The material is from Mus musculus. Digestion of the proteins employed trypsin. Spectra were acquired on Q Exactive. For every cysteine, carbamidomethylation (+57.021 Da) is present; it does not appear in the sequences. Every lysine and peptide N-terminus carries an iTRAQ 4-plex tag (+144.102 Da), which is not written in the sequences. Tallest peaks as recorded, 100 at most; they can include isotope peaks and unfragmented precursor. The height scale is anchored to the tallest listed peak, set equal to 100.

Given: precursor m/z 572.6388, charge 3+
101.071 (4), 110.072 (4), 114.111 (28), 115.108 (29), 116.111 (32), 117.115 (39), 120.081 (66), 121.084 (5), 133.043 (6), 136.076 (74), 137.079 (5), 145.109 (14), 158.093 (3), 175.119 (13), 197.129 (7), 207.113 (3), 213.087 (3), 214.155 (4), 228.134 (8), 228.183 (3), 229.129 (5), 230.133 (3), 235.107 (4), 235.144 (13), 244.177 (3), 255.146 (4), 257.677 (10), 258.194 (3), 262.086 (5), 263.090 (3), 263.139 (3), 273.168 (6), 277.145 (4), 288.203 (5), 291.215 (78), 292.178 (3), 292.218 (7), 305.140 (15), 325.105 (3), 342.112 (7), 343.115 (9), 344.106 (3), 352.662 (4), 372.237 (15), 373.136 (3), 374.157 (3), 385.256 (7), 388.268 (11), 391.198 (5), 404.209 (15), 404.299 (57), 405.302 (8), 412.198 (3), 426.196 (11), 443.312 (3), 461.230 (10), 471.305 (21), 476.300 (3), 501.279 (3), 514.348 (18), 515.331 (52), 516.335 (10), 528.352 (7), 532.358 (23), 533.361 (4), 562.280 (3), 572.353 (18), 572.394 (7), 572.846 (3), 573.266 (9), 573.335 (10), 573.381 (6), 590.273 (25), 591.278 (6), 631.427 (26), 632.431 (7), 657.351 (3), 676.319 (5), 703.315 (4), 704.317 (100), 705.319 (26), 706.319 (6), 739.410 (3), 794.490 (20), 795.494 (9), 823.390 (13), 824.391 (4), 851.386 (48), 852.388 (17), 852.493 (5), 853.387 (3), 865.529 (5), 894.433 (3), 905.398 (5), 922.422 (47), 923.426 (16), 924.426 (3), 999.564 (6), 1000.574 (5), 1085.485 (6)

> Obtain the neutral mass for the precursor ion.
The neutral mass is 1714.895 Da, from (m/z − 1.00728) × 3.

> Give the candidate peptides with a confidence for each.
CVGENFAYVQIK (confidence 99%)

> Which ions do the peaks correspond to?
101.071 imm Q, 114.111 tag reporter, 115.108 tag reporter, 116.111 tag reporter, 117.115 tag reporter, 120.081 imm F, 121.084 imm F M+1, 133.043 imm C(cam), 136.076 imm Y, 137.079 imm Y M+1, 145.109 cleaved tag, 207.113 int AY-CO, 228.134 int VQ, 235.107 int AY, 235.144 int YV-CO, 263.139 int YV, 277.145 a1, 291.215 y1, 292.218 y1 M+1, 305.140 b1, 391.198 int YVQ, 404.209 b2, 404.299 y2, 405.302 y2 M+1, 461.230 b3, 514.348 y3-H2O, 515.331 y3-NH3, 516.335 y3-NH3 M+1, 532.358 y3, 533.361 y3 M+1, 562.280 a4, 590.273 b4, 591.278 b4 M+1, 631.427 y4, 632.431 y4 M+1, 676.319 a5, 704.317 b5, 705.319 b5 M+1, 706.319 b5 M+2, 794.490 y5, 795.494 y5 M+1, 823.390 a6, 824.391 a6 M+1, 851.386 b6, 852.388 b6 M+1, 853.387 b6 M+2, 865.529 y6, 894.433 a7, 905.398 b7-NH3, 922.422 b7, 923.426 b7 M+1, 924.426 b7 M+2, 1085.485 b8

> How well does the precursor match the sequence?
m/z (calc) = 572.6391; error = -0.6 ppm.

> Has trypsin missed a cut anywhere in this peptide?
None present.

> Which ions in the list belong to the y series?
y1, y2, y3, y4, y5 and y6.